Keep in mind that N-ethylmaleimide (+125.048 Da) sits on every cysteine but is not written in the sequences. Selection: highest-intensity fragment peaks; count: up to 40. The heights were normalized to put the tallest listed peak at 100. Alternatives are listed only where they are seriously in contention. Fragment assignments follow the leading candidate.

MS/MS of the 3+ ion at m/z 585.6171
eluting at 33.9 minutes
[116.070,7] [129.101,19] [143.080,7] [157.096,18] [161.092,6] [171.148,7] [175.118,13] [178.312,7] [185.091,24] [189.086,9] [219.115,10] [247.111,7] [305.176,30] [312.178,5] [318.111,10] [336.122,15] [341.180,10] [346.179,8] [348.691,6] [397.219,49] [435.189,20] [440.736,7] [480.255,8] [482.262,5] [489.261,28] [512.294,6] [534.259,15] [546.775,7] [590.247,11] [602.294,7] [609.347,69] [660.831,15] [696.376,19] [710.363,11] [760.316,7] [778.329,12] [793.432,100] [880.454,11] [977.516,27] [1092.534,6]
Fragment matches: 175.118 y1, 312.178 y2, 512.294 y4, 609.347 y5, 305.176 y5 2+, 696.376 y6, 348.691 y6 2+, 793.432 y7, 397.219 y7 2+, 440.736 y8 2+, 977.516 y9, 489.261 y9 2+, 1092.534 y10, 546.775 y10 2+, 660.831 y12 2+, 710.363 y13 2+, 189.086 b2, 336.122 b3, 435.189 b4, 534.259 b5, 778.329 b7, 480.255 y9-H2O 2+, 602.294 y11-H2O 2+, 318.111 b3-H2O, 760.316 b7-H2O, 161.092 a2, 157.096 PS-CO internal, 185.091 PS internal, 219.115 M(ox)V-CO internal, 247.111 M(ox)V internal, 346.179 M(ox)VV internal, 482.262 PSPSI internal
Best hit: STM(ox)VVEDPSPSPSIHR (60%) or STM(ox)VVEDPSPSPTVHR (40%)
Precursor neutral mass: 1753.829 Da

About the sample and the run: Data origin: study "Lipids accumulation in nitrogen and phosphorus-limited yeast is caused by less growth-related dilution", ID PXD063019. Species listed for the study: Yarrowia lipolytica and Rhodotorula toruloides. Experimental condition: strain: IFO0880; material: cells; method: label-free data-dependent acquisition, Orbitrap Fusion Lumos. Proteolysis: trypsin. For these spectra the fragmentation method was HCD.